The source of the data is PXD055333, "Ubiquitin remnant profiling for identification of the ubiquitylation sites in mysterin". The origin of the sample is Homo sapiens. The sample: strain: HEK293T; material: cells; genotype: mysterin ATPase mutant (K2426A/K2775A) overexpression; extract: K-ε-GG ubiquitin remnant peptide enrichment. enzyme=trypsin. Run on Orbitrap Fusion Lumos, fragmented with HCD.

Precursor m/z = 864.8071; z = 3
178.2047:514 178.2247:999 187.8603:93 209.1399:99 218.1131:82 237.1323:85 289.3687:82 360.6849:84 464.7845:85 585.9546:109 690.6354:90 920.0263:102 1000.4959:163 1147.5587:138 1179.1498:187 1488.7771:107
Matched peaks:
y8 1000.4959
y9 1147.5587
y11 1488.7771
b2 237.1323
a2 209.1399
Peptide candidates:
  HVLDTLIQLAK(gg)VFPSHFTQQR - 60%
Precursor neutral mass: 2591.399 Da